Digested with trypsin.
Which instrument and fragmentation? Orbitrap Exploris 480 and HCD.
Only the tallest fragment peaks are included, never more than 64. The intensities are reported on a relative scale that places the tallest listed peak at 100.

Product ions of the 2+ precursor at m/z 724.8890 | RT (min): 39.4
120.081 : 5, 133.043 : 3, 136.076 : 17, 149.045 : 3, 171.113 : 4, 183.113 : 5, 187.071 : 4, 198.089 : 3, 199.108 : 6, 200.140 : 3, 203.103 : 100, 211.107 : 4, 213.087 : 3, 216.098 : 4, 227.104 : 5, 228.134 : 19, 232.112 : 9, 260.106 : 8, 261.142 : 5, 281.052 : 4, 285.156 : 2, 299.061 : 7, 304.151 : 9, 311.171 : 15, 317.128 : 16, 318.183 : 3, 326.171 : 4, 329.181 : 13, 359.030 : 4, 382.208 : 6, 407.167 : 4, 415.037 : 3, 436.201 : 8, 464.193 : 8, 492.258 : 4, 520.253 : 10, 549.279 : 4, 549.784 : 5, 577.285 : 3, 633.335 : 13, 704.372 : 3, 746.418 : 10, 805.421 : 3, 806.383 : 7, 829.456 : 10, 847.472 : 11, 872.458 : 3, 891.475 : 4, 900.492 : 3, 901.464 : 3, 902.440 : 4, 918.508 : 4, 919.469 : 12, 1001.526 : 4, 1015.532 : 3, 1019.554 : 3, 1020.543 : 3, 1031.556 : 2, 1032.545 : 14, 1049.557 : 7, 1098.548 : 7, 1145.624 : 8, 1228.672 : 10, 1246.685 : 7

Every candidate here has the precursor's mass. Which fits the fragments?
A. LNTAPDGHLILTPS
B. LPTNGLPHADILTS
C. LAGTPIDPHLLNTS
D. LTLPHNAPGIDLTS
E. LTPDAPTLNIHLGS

A = LNTAPDGHLILTPS. Number of matched b and y ions: 10 for A, 0 for B, 0 for C, 0 for D and 0 for E.

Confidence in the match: confident, 99%
Fragment ions: int(TP-CO) at 171.113; int(NT-H2O) at 198.089; int(TP) at 199.108; a2 at 200.140; y2 at 203.103; b2-NH3 at 211.107; int(PD) at 213.087; int(NT) at 216.098; b2 at 228.134; y3 at 304.151; b3-H2O at 311.171; b3 at 329.181; b4-H2O at 382.208; int(PDGH) at 407.167; int(PDGHL) at 520.253; int(PDGHLI) at 633.335; b8 at 806.383; b9-H2O at 901.464; b9-NH3 at 902.440; b9 at 919.469; b10-NH3 at 1015.532; y10-H2O at 1031.556; b10 at 1032.545; y10 at 1049.557; b11 at 1145.624; b12-H2O at 1228.672; b12 at 1246.685